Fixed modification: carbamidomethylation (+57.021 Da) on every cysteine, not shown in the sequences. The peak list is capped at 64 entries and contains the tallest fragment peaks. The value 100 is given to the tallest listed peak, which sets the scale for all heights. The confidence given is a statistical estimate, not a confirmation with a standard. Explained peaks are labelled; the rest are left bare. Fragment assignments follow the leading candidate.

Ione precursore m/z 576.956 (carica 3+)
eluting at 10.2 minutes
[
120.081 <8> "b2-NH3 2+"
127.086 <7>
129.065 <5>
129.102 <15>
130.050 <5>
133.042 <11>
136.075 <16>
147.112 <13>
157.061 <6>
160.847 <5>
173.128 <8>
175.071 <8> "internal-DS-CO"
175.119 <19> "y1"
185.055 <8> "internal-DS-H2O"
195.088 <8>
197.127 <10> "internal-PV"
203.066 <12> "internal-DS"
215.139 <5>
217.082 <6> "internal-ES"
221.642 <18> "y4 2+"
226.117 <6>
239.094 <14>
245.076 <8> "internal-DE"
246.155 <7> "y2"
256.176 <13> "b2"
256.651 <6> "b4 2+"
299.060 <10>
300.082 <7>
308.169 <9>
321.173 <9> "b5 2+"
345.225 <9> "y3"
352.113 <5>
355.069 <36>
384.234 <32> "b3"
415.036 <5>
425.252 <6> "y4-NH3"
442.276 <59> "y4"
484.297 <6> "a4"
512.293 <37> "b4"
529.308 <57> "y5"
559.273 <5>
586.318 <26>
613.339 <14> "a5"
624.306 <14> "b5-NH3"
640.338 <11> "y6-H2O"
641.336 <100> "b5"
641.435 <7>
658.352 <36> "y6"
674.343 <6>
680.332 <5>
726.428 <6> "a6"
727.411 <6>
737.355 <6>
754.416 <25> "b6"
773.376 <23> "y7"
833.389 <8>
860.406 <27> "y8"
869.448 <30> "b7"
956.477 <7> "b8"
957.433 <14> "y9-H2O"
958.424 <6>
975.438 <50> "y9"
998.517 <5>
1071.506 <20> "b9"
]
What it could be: {"RVQQEIDSDESPVAR": 0.99}
Chemical formula: C70H117N23O28; Calculated monoisotopic mass: 1727.8438 Da; Cleavages seen: 13 of 14; Measured neutral mass: 1727.846 Da; Stretches of unproven order: R1-V2

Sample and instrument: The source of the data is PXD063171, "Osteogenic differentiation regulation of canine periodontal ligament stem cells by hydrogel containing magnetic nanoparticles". Sampled organism(s): Canis lupus lupus. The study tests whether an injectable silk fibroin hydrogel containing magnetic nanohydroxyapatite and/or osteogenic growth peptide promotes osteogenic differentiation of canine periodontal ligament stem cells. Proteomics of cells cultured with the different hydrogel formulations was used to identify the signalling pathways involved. Conditions of this sample: material: periodontal ligament stem cells. Digestion: trypsin. MS used: Q Exactive.